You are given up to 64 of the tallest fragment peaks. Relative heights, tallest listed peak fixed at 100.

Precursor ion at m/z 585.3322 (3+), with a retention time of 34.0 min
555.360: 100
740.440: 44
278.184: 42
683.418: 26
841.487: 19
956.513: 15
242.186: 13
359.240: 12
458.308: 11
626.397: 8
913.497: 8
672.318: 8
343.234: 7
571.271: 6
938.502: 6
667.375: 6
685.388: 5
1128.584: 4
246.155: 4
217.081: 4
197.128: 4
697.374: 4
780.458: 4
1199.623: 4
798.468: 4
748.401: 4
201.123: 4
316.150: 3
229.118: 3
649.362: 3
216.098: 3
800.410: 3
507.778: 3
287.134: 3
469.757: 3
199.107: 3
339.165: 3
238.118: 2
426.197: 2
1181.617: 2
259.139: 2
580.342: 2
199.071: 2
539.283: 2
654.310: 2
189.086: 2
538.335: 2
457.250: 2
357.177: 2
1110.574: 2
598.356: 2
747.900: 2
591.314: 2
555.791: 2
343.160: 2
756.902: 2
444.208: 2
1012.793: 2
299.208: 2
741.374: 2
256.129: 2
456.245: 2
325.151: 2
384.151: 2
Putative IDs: {"LKTPSASLDTGGAPVLAR": "very high, 99%"}
Elemental formula: C76H132N22O25 | Explained intensity: 92% | Bonds covered: 13 of 17 | Protein's organism: Chaetomium thermophilum | Observed mass: 1752.975 Da | Stretches of unproven order: L1-K2, P4-A6, A17-R18
Matched peaks:
555.360: 100 <y5>
740.440: 44 <y8>
278.184: 42 <y5^2>
683.418: 26 <y7>
841.487: 19 <y9>
956.513: 15 <y10>
242.186: 13 <b2>
359.240: 12 <y3>
458.308: 11 <y4>
626.397: 8 <y6>
913.497: 8 <b9>
672.318: 8 <none>
343.234: 7 <b3>
571.271: 6 <PSASLD internal>
938.502: 6 <y10-18>
667.375: 6 <b7-18>
685.388: 5 <b7>
1128.584: 4 <b12>
246.155: 4 <y2>
217.081: 4 <DT internal>
197.128: 4 <PV internal>
697.374: 4 <y15-18^2>
780.458: 4 <b8-18>
1199.623: 4 <b13>
798.468: 4 <b8>
748.401: 4 <none>
201.123: 4 <SL internal>
316.150: 3 <SLD internal>
229.118: 3 <LD internal>
649.362: 3 <none>
216.098: 3 <TGG internal>
800.410: 3 <none>
507.778: 3 <b10^2>
287.134: 3 <TGGA internal>
469.757: 3 <y10-18^2>
199.107: 3 <TP internal>
339.165: 3 <none>
238.118: 2 <PSA-18 internal>
426.197: 2 <none>
1181.617: 2 <b13-18>
259.139: 2 <none>
580.342: 2 <b6-18>
199.071: 2 <DT-18 internal>
539.283: 2 <none>
654.310: 2 <none>
189.086: 2 <DT-28 internal>
538.335: 2 <y5-17>
457.250: 2 <b9^2>
357.177: 2 <TPSA internal>
1110.574: 2 <b12-18>
598.356: 2 <b6>
747.900: 2 <y16-18^2>
591.314: 2 <b13-18^2>
555.791: 2 <b12-18^2>
343.160: 2 <PSAS internal>
756.902: 2 <y16^2>
444.208: 2 <none>
1012.793: 2 <none>
299.208: 2 <none>
741.374: 2 <none>
256.129: 2 <PSA internal>
456.245: 2 <PSASL internal>
325.151: 2 <none>
384.151: 2 <none>

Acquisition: Sample source (organism): Thermochaetoides thermophila. The sample was digested using trypsin. The mass spectrometer used was Orbitrap Fusion Lumos, with HCD as the fragmentation method.